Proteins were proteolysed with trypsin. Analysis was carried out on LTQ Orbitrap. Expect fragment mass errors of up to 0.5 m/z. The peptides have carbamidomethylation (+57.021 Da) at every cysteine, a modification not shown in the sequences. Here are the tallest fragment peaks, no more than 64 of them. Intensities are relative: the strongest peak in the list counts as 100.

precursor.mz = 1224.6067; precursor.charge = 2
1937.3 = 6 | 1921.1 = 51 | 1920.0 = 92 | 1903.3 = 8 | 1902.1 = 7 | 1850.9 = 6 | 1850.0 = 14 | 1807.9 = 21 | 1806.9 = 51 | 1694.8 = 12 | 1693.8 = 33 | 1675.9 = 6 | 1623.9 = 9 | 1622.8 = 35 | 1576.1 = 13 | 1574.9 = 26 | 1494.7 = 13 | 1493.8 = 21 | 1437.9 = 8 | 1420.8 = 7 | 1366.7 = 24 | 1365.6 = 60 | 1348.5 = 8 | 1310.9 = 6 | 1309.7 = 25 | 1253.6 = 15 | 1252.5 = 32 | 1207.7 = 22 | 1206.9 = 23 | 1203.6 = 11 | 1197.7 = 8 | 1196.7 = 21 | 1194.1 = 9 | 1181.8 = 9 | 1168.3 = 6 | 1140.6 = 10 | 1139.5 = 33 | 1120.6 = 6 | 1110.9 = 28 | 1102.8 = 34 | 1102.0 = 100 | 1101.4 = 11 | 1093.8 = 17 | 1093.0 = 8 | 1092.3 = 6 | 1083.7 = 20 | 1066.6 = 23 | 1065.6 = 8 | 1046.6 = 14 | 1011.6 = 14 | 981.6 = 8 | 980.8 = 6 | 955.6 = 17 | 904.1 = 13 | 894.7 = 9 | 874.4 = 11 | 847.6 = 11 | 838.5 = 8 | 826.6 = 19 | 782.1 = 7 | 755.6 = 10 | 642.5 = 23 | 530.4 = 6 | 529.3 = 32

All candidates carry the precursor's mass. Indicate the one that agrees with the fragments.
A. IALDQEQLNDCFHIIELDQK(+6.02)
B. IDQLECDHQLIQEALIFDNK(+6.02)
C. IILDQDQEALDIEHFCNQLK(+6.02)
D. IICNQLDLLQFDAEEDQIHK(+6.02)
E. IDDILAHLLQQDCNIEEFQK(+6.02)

B.

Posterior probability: 99%
Fragment matches:
1920.0: b16
1365.6: b11
1921.1: b16 iso1
1806.9: b15
1622.8: b13
1139.5: b9
1693.8: b14
1252.5: b10
529.3: y4
1110.9: y18(2+)
1574.9: y13
1309.7: y11
1366.7: b11 iso1
642.5: y5
1066.6: y9-NH3
1493.8: b12
1807.9: b15 iso1
1196.7: y10
1083.7: y9
826.6: y7
955.6: y8
1253.6: b10 iso1
1011.6: b8
1850.0: y15
1046.6: y17(2+)
1576.1: y13 iso1
1494.7: b12 iso1
904.1: b15(2+)
1694.8: b14 iso1
847.6: b14(2+)
874.4: b7
755.6: y6
1140.6: b9 iso1
1623.9: b13 iso1
1903.3: b16-H2O iso1
1437.9: y12
1065.6: y9-H2O
1197.7: y10 iso1
838.5: b14-H2O(2+)
1420.8: y12-NH3
1902.1: b16-H2O
1168.3: y19(2+)
1310.9: y11 iso1
1675.9: b14-H2O
530.4: y4 iso1
1850.9: y15 iso1